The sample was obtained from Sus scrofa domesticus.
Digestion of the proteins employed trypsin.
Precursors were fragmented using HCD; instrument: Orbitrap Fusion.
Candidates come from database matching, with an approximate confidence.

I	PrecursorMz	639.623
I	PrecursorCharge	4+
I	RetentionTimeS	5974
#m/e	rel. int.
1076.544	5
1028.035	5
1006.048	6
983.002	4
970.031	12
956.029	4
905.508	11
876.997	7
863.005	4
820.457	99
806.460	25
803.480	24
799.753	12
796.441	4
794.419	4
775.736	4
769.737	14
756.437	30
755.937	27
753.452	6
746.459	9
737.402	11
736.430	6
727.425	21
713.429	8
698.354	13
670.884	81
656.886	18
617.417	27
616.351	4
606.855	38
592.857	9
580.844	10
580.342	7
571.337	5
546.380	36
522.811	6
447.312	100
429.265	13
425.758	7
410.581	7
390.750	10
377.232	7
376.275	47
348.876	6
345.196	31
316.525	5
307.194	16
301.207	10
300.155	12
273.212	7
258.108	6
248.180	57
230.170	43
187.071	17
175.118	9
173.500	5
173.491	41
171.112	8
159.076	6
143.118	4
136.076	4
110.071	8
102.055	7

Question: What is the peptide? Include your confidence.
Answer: [TMT6plex]-AQPARPPPPAQLGEIGEAVAK[TMT6plex]
Confidence: 99%
Lower-ranked matches: none

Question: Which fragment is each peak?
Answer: 447.31 (y2); 820.46 (b14++); 670.88 (b11++); 376.28 (y1); 230.17 (cleaved tag); 606.86 (b10++); 546.38 (y3); 756.44 (y13++); 755.94 (b13++); 617.42 (y4); 803.48 (y6); 727.43 (b12++); 187.07 (internal GE); 429.27 (b2); 970.03 (b17++); 300.16 (internal LGE); 905.51 (b16++); 301.21 (b1); 746.46 (y5); 171.11 (internal LG); 425.76 (b6++); 877.00 (b15++); 102.06 (imm(E)); 273.21 (a1); 377.23 (b5++); 753.45 (b5); 522.81 (b8++); 258.11 (internal GEA); 159.08 (internal GE-CO); 736.43 (b5-NH3); 571.34 (b9++); 796.44 (y14-NH3++); 143.12 (internal LG-CO)

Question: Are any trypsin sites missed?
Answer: Missed sites: 0.

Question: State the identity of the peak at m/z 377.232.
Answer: m/z 377.232: b5++, the first 5 residues (AQPAR), charge 2+.

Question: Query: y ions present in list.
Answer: y1, y2, y3, y4, y5, y6 and y13.

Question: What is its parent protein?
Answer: Sorbin and SH3 domain containing 2 (A0A8D1EKN5), residues 1320 to 1340; the same sequence is also encoded elsewhere (other genes: 27).